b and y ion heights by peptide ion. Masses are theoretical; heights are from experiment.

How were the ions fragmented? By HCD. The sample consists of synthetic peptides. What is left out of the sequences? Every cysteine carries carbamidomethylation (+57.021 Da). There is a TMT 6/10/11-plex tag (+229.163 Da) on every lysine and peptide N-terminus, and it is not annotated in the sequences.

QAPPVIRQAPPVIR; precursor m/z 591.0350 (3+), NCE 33
  [175.119, 1.000] y1
  [742.451, 0.530] b12++
  [595.864, 0.520] b9++
  [429.266, 0.500] b2
  [581.377, 0.390] y5
  [358.229, 0.370] b1
  [496.316, 0.350] b7++
  [798.993, 0.300] b13++
  [707.438, 0.280] y13++
  [671.919, 0.230] y12++
  [722.440, 0.220] b5
  [780.473, 0.160] y7
  [560.345, 0.150] b8++
  [652.414, 0.150] y6
  [291.192, 0.140] y5++
  [644.390, 0.080] b10++
  [526.319, 0.070] b3
  [484.324, 0.060] y4
  [692.917, 0.050] b11++
  [525.333, 0.040] y9++
  [835.524, 0.040] b6
  [288.203, 0.030] y2
  [468.791, 0.030] y8++
  [623.393, 0.030] y11++
  [390.740, 0.010] y7++

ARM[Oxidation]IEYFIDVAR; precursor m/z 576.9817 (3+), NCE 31
  [345.224, 1.000] y3
  [692.860, 0.696] b9++
  [175.119, 0.478] y1
  [883.467, 0.304] y7
  [460.251, 0.217] y4
  [573.336, 0.217] y5
  [720.404, 0.217] y6
  [229.158, 0.130] b2++
  [423.739, 0.130] b5++
  [578.805, 0.130] b7++
  [742.394, 0.130] b10++
  [717.428, 0.087] b4
  [777.913, 0.087] b11++
  [1012.510, 0.087] y8
  [302.676, 0.043] b3++
  [505.271, 0.043] b6++
  [635.347, 0.043] b8++
  [1125.594, 0.043] y9

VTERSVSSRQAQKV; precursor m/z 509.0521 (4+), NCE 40
  [566.835, 1.000] y8++
  [616.351, 0.857] b9++
  [659.886, 0.786] y10++
  [475.344, 0.643] y2
  [358.219, 0.500] b4++
  [559.329, 0.500] b3
  [329.239, 0.428] b1
  [411.237, 0.357] b9+++
  [603.403, 0.357] y3
  [430.286, 0.286] b2
  [492.293, 0.286] y11+++
  [538.301, 0.286] b8++
  [494.785, 0.214] b7++
  [674.440, 0.214] y4
  [779.929, 0.214] b12++
  [118.086, 0.143] y1
  [451.269, 0.143] b6++
  [453.923, 0.143] b10+++
  [568.990, 0.143] y13+++

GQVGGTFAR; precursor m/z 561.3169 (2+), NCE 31
  [175.119, 1.000] y1
  [729.409, 0.750] b6
  [947.515, 0.690] b8
  [876.478, 0.680] b7
  [514.319, 0.350] b3
  [707.383, 0.340] y7
  [608.315, 0.280] y6
  [415.250, 0.250] b2
  [628.362, 0.210] b5
  [835.442, 0.200] y8
  [571.340, 0.190] b4
  [287.192, 0.180] b1
  [246.156, 0.050] y2
  [551.294, 0.040] y5

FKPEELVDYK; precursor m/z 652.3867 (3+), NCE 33
  [539.339, 1.000] y2
  [545.321, 0.990] b5++
  [708.911, 0.880] b8++
  [601.863, 0.870] b6++
  [367.752, 0.800] b2++
  [651.397, 0.510] b7++
  [654.366, 0.510] y3
  [480.800, 0.470] b4++
  [376.276, 0.310] y1
  [753.434, 0.250] y4
  [377.239, 0.150] b1
  [1221.656, 0.130] y8
  [790.442, 0.110] b9++
  [866.518, 0.110] y5
  [789.961, 0.100] y9++
  [734.497, 0.070] b2
  [995.561, 0.070] y6
  [611.332, 0.030] y8++
  [416.278, 0.020] b3++
  [1089.635, 0.020] b5
  [1202.719, 0.020] b6
  [1301.787, 0.020] b7
  [1416.814, 0.020] b8
  [960.592, 0.010] b4

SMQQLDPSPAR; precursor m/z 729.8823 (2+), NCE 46
  [527.294, 1.000] y5
  [175.119, 0.500] y1
  [317.202, 0.260] b1
  [576.301, 0.210] b3
  [448.243, 0.180] b2
  [343.209, 0.160] y3
  [704.360, 0.160] b4
  [932.471, 0.090] b6
  [430.241, 0.060] y4
  [817.444, 0.040] b5
  [246.156, 0.020] y2

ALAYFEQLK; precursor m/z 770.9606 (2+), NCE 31
  [485.328, 1.000] b3
  [1127.630, 0.940] y7
  [376.276, 0.870] y1
  [414.291, 0.770] b2
  [301.207, 0.760] b1
  [1056.593, 0.760] y6
  [648.392, 0.750] b4
  [893.529, 0.720] y5
  [1240.714, 0.610] y8
  [746.461, 0.520] y4
  [617.418, 0.490] y3
  [1052.561, 0.480] b7
  [924.503, 0.440] b6
  [795.460, 0.420] b5
  [1165.646, 0.410] b8
  [489.360, 0.400] y2

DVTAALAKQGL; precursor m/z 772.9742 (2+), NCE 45
  [345.197, 1.000] b1
  [687.387, 0.530] b5
  [616.350, 0.470] b4
  [545.313, 0.370] b3
  [444.266, 0.290] b2
  [800.472, 0.170] b6
  [674.440, 0.080] y4
  [871.509, 0.080] b7
  [745.477, 0.070] y5
  [600.879, 0.040] y10++
  [858.561, 0.030] y6
  [614.887, 0.020] b8++
  [929.598, 0.020] y7
  [132.102, 0.010] y1
  [317.182, 0.010] y3
  [678.916, 0.010] b9++
  [1000.635, 0.010] y8

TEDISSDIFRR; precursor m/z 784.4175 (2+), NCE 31
  [775.404, 1.000] b5
  [175.119, 0.741] y1
  [575.287, 0.400] b3
  [977.462, 0.378] b7
  [1393.716, 0.348] b10
  [591.373, 0.215] y4
  [697.362, 0.200] b10++
  [993.548, 0.200] y8
  [460.260, 0.081] b2
  [688.371, 0.074] b4
  [1090.547, 0.074] b8
  [1237.617, 0.067] y10
  [331.220, 0.059] y2
  [880.464, 0.052] y7
  [1108.575, 0.052] y9
  [497.277, 0.037] y8++
  [478.288, 0.022] y3
  [793.432, 0.022] y6
  [862.436, 0.022] b6
  [554.791, 0.015] y9++
  [619.311, 0.015] y10++

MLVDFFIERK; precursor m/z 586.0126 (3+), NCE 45
  [688.390, 1.000] b4
  [361.211, 0.400] b1
  [376.276, 0.390] y1
  [474.295, 0.390] b2
  [835.459, 0.240] b5
  [534.824, 0.190] y6++
  [573.363, 0.170] b3
  [266.692, 0.120] y2++
  [982.527, 0.090] b6
  [1068.640, 0.060] y6
  [1183.667, 0.060] y7
  [532.377, 0.040] y2
  [1282.736, 0.040] y8
  [641.871, 0.030] y8++
  [661.419, 0.030] y3
  [774.503, 0.030] y4
  [921.572, 0.030] y5
  [698.414, 0.020] y9++